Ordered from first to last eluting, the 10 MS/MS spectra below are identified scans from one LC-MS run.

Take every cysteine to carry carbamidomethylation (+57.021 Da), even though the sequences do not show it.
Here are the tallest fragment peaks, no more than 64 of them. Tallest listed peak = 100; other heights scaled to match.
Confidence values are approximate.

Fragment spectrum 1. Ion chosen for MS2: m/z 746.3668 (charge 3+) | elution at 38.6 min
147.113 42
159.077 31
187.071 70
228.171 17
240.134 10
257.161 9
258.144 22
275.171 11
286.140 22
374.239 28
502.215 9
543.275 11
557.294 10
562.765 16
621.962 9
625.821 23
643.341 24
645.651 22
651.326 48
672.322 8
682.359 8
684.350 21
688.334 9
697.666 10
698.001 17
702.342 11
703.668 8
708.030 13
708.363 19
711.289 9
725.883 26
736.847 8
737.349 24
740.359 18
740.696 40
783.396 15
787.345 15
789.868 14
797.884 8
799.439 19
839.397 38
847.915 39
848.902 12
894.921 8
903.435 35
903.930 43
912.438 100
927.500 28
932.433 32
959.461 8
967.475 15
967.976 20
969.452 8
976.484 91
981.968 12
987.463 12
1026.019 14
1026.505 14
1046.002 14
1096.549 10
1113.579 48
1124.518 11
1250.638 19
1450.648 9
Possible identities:
1) DAVKEEDSLHWQRPGDVQK (confident, 99%)
Modifications: none; Theoretical neutral mass: 2236.0873 Da; Cleavages seen: 16 of 18; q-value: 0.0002; Organism: Mus musculus
Interpreted peaks: y1 = 147.113 | a2 = 159.077 | b2 = 187.071 | internal-VK = 228.171 | y2-H2O = 257.161 | a3 = 258.144 | y2 = 275.171 | b3 = 286.140 | y3 = 374.239 | internal-KEED = 502.215 | b5 = 543.275 | y9++ = 557.294 | b10++ = 562.765 | y10++ = 625.821 | y6 = 643.341 | y16+++ = 651.326 | b6 = 672.322 | y11++ = 682.359 | y17+++ = 684.350 | y18+++ = 708.030 | y18+++ M+1 = 708.363 | y12++ = 725.883 | prec-H2O+++ = 740.359 | prec-NH3+++ = 740.696 | y13++ = 783.396 | b7 = 787.345 | b13++ = 797.884 | y7 = 799.439 | y14-NH3++ = 839.397 | y14++ = 847.915 | y15-H2O++ = 903.435 | y15-NH3++ = 903.930 | y15++ = 912.438 | y8 = 927.500 | b16++ = 932.433 | a9 = 959.461 | y16-H2O++ = 967.475 | y16-NH3++ = 967.976 | b9-H2O = 969.452 | y16++ = 976.484 | b17++ = 981.968 | b9 = 987.463 | y17++ = 1026.019 | b18++ = 1046.002 | y9-NH3 = 1096.549 | y9 = 1113.579 | b10 = 1124.518 | y10 = 1250.638

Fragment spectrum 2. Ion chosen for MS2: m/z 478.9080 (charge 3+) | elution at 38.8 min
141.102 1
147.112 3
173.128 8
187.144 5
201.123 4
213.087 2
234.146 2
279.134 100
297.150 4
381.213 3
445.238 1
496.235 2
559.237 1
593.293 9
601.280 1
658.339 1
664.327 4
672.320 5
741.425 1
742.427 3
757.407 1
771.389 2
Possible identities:
1) IKEDDAVAPDFSK (confident, 99%)
Modifications: none; Theoretical neutral mass: 1433.7038 Da; Cleavages seen: 8 of 12; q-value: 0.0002; Organism: Mus musculus
Interpreted peaks: y1 = 147.112 | y2 = 234.146 | y5++ = 297.150 | y3 = 381.213 | y4 = 496.235 | y5 = 593.293 | b5 = 601.280 | y6 = 664.327 | b6 = 672.320 | b7 = 771.389

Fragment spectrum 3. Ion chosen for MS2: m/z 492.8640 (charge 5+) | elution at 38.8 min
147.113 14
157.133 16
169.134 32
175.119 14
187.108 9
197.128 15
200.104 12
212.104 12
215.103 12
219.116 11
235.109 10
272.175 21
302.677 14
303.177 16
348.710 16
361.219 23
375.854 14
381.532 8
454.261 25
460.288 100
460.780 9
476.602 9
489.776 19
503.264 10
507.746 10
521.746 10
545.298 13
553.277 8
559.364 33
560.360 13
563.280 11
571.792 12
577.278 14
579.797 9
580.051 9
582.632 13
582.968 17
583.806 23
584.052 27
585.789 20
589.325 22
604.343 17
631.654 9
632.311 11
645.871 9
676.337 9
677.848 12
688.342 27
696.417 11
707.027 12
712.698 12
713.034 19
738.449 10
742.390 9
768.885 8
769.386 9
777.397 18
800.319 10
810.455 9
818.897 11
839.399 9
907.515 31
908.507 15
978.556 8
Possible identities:
1) KPVKDFASCHLAQAPNHVVVSR (confident, 99%)
Modifications: only the fixed ones; Theoretical neutral mass: 2459.2856 Da; Cleavages seen: 15 of 21; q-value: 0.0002
Interpreted peaks: internal-PV-CO = 169.134 | y1 = 175.119 | internal-VS = 187.108 | internal-PV = 197.128 | internal-AQ = 200.104 | internal-PN = 212.104 | y8+++ = 303.177 | y6++ = 348.710 | y3 = 361.219 | y8++ = 454.261 | y4 = 460.288 | y13+++ = 476.602 | y9++ = 489.776 | y10-NH3++ = 545.298 | y5 = 559.364 | b10-NH3++ = 577.278 | y16+++ = 582.632 | y16+++ M+1 = 582.968 | b10++ = 585.789 | y11++ = 589.325 | y17+++ = 631.654 | y12++ = 645.871 | b12++ = 677.848 | y6 = 696.417 | y19+++ = 712.698 | y19+++ M+1 = 713.034 | b14-NH3++ = 768.885 | b14-NH3++ M+1 = 769.386 | b14++ = 777.397 | y7 = 810.455 | y8 = 907.515 | y9 = 978.556

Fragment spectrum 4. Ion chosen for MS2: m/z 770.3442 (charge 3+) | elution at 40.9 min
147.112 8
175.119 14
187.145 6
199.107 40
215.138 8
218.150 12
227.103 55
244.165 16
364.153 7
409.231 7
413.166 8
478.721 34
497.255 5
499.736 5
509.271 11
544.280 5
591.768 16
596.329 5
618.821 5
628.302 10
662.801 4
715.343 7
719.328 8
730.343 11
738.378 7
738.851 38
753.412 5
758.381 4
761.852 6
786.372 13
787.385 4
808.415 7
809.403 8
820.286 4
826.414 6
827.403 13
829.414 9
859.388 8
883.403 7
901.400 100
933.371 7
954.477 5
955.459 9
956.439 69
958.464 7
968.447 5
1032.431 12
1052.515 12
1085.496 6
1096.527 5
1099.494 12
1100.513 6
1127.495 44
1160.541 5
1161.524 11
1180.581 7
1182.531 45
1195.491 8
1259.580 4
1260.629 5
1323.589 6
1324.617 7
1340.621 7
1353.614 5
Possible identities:
1) DRVAGESADPEPEPEADYYAK (confident, 99%)
Modifications: none; Theoretical neutral mass: 2308.0131 Da; Cleavages seen: 13 of 20; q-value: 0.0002; Organism: Mus musculus
Interpreted peaks: y1 = 147.112 | internal-PE-CO = 199.107 | y2 = 218.150 | internal-PE = 227.103 | internal-ADPE = 413.166 | y8++ = 478.721 | b10++ = 499.736 | y4 = 544.280 | y10++ = 591.768 | b6 = 628.302 | b7 = 715.343 | y6 = 730.343 | a8 = 758.381 | b8 = 786.372 | y7 = 859.388 | b9-H2O = 883.403 | b9 = 901.400 | y8 = 956.439 | y9 = 1085.496 | a11 = 1099.494 | b11 = 1127.495 | y10 = 1182.531 | b13 = 1353.614

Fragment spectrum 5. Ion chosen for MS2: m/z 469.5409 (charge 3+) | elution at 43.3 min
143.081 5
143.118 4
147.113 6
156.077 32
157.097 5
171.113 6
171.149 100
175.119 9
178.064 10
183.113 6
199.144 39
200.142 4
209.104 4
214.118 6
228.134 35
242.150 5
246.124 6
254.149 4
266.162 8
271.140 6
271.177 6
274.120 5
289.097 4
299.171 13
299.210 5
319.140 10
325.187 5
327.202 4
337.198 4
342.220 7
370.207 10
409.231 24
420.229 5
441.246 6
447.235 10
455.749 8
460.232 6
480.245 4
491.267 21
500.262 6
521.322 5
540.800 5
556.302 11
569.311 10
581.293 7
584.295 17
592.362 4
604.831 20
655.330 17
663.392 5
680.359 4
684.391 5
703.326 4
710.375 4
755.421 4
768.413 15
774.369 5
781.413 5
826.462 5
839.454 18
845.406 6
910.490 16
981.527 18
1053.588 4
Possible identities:
1) CQSWAAM(+15.99)FPHR (fairly confident, 90%)
Modifications: oxidation on M7; Theoretical neutral mass: 1405.6020 Da; Cleavages seen: 7 of 10; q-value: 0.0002; Organism: Mus musculus
Interpreted peaks: y1 = 175.119 | b2 = 289.097 | y3 = 409.231 | y4 = 556.302 | y5 = 703.326 | y6-CH4SO = 710.375 | y6 = 774.369 | y7-CH4SO = 781.413 | y7 = 845.406
Likely interfering peptide: VVAGVAAALAHKYH/3 at m/z 469.60, with y1 = 156.077 | b2 = 199.144 | y2 = 319.140 | b4 = 327.202 | y3 = 447.235 | y4 = 584.295 | y5 = 655.330 | y6 = 768.413 | y7 = 839.454 | y8 = 910.490 | y9 = 981.527

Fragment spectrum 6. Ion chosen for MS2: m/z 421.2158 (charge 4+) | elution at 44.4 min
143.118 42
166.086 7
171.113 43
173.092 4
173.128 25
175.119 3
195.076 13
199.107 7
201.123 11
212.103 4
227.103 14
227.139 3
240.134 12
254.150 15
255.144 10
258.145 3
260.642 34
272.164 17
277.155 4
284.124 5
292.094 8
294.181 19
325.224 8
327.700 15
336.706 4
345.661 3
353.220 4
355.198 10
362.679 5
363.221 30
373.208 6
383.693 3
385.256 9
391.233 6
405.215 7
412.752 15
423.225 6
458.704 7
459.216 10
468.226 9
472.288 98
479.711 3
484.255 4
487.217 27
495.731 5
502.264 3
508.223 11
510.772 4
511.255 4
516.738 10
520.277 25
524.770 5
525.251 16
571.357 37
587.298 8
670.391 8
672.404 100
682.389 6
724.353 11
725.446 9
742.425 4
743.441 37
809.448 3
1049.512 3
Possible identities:
1) NPNHFRPEGLPEKF (confident, 99%)
Modifications: none; Theoretical neutral mass: 1680.8372 Da; Cleavages seen: 7 of 13; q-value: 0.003; Organism: Mus musculus
Interpreted peaks: y1 = 166.086 | b2-NH3 = 195.076 | b2 = 212.103 | y4++ = 260.642 | y2-NH3 = 277.155 | y2 = 294.181 | b6++ = 383.693 | y3-H2O = 405.215 | y3 = 423.225 | y4-H2O = 502.264 | b9-NH3++ = 516.738 | y4 = 520.277 | b9++ = 525.251

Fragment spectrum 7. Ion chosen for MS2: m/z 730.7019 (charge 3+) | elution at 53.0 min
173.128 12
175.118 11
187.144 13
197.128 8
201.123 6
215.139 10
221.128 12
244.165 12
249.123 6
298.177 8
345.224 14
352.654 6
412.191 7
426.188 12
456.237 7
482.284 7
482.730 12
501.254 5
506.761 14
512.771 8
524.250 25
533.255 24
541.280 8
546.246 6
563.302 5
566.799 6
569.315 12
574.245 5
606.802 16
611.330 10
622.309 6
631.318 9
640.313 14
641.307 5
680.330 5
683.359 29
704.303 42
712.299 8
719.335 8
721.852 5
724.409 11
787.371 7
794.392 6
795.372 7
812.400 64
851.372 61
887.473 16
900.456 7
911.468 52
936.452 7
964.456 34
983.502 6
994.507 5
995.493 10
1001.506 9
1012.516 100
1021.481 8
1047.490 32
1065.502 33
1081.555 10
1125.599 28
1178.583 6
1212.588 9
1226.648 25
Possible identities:
1) M(+15.99)RPSTDFLTITVENSHGLR (confident, 99%)
Modifications: oxidation on M1; Theoretical neutral mass: 2189.0899 Da; Cleavages seen: 12 of 18; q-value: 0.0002
Interpreted peaks: internal-TV-CO = 173.128 | y1 = 175.118 | internal-LT-CO = 187.144 | internal-LT-H2O = 197.128 | internal-TV = 201.123 | internal-LT = 215.139 | y3 = 345.224 | b6++ = 352.654 | b7++ = 426.188 | y8++ = 456.237 | y4 = 482.284 | b8++ = 482.730 | y9++ = 506.761 | b9-H2O++ = 524.250 | b9++ = 533.255 | y10++ = 563.302 | y5 = 569.315 | b11-H2O++ = 631.318 | y6 = 683.359 | b6 = 704.303 | b7-CH4SO = 787.371 | y7-H2O = 794.392 | y7-NH3 = 795.372 | y7 = 812.400 | b7 = 851.372 | b8-CH4SO = 900.456 | y8 = 911.468 | b8 = 964.456 | y9-H2O = 994.507 | y9-NH3 = 995.493 | b9-CH4SO = 1001.506 | y9 = 1012.516 | b9-H2O = 1047.490 | b9 = 1065.502 | y10 = 1125.599 | b10 = 1178.583 | y11 = 1226.648

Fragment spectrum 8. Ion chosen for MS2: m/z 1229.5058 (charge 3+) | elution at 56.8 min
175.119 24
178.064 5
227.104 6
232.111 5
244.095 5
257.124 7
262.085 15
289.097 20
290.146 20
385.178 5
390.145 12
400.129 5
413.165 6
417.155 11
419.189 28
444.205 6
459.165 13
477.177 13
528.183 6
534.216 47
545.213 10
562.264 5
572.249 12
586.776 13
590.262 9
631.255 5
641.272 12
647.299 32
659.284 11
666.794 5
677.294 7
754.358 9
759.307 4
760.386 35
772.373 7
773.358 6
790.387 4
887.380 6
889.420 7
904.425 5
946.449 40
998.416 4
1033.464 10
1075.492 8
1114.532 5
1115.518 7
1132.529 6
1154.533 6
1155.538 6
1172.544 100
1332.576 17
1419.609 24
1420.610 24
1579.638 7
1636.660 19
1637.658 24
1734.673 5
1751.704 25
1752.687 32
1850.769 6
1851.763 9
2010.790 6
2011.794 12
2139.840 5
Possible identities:
1) TCQSLSINEVCQQQCVDGCSCPEGELLDEDR (confident, 99%)
Modifications: only the fixed ones; Theoretical neutral mass: 3685.5059 Da; Cleavages seen: 25 of 30; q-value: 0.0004; Organism: Mus musculus
Interpreted peaks: y1 = 175.119 | internal-PE = 227.104 | internal-NE = 244.095 | internal-QQ = 257.124 | b2 = 262.085 | internal-CQ = 289.097 | y2 = 290.146 | b3 = 390.145 | internal-PEGE = 413.165 | internal-CQQ = 417.155 | y3 = 419.189 | b4-H2O = 459.165 | b4 = 477.177 | y4 = 534.216 | internal-CQQQ = 545.213 | a5 = 562.264 | b5-H2O = 572.249 | y10++ = 586.776 | b5 = 590.262 | y5 = 647.299 | b6-H2O = 659.284 | y11++ = 666.794 | b6 = 677.294 | y6 = 760.386 | b7-H2O = 772.373 | b7-NH3 = 773.358 | y7 = 889.420 | b8 = 904.425 | y8 = 946.449 | b9 = 1033.464 | y9 = 1075.492 | b10-H2O = 1114.532 | b10 = 1132.529 | y10-H2O = 1154.533 | y10-H2O M+1 = 1155.538 | y10 = 1172.544 | y11 = 1332.576 | y12 = 1419.609 | b12 = 1420.610 | y13 = 1579.638 | y14 = 1636.660 | y14 M+1 = 1637.658 | y15-NH3 = 1734.673 | y16 = 1850.769 | y16 M+1 = 1851.763 | y17 = 2010.790 | y17 M+1 = 2011.794

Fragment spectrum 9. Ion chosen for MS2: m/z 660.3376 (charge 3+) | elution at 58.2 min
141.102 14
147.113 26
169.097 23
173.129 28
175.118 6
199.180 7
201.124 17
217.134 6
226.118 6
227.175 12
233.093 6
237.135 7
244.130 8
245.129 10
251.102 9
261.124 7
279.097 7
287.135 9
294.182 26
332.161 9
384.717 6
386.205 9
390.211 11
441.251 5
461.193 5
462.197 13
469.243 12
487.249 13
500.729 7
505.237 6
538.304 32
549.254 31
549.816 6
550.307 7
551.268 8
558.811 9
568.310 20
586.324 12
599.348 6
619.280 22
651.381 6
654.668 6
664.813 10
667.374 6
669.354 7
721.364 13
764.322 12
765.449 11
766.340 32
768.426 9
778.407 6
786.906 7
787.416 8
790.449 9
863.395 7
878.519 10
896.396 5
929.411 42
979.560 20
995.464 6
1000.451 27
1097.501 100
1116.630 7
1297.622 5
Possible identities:
1) YDKNQDVHTINLPFFK (confident, 99%)
Modifications: none; Theoretical neutral mass: 1977.9949 Da; Cleavages seen: 12 of 15; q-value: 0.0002; Organism: Mus musculus
Interpreted peaks: y1 = 147.113 | a2 = 251.102 | b4++ = 261.124 | b2 = 279.097 | y2 = 294.182 | y3 = 441.251 | b8++ = 500.729 | y4 = 538.304 | y9-H2O++ = 549.816 | y9-NH3++ = 550.307 | y9++ = 558.811 | y10-H2O++ = 599.348 | y5 = 651.381 | prec-NH3+++ = 654.668 | b11++ = 664.813 | b12++ = 721.364 | b6 = 764.322 | y13-NH3++ = 778.407 | y13++ = 786.906 | b7 = 863.395 | y7 = 878.519 | y8 = 979.560 | b8 = 1000.451 | y9 = 1116.630

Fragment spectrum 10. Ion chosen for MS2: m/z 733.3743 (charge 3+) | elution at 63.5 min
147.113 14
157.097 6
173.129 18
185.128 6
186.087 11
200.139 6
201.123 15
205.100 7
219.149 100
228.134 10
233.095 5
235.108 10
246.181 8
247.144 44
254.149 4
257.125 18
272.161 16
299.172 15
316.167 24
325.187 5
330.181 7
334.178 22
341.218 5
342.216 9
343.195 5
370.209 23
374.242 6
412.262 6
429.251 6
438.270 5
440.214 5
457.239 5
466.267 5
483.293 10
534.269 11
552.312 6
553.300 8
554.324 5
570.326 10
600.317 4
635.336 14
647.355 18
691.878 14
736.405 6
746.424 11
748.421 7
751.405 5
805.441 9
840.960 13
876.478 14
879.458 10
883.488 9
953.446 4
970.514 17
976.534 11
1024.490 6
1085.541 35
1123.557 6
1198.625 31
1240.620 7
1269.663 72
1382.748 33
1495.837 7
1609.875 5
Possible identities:
1) TMTVINNAIDFVQDNYVLK (fairly confident, 90%)
Modifications: none; Theoretical neutral mass: 2197.1089 Da; Cleavages seen: 5 of 18; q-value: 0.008; Organism: Mus musculus
Interpreted peaks: y1 = 147.113 | a2 = 205.100 | b2 = 233.095 | y6 = 751.405 | y7 = 879.458 | y10 = 1240.620
Likely interfering peptide: VFSLAANLIAIDSHVLCGAVK/3 at m/z 733.41, with y2 = 246.181 | b2 = 247.144 | b3 = 334.178 | y4 = 374.242 | y5 = 534.269 | y6 = 647.355 | y7 = 746.424 | y9 = 970.514 | y10 = 1085.541 | y11 = 1198.625 | y12 = 1269.663 | y13 = 1382.748 | y14 = 1495.837 | y15 = 1609.875

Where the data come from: Species sampled: Mus musculus. Recorded for this sample: genotype: wild type; material: platelet releasate; treatment: thrombin 0.5 U/ml; time: 5 min; sex: male. Enzymatic digestion was performed using trypsin. Mass spectrometer Q Exactive HF, fragmentation HCD.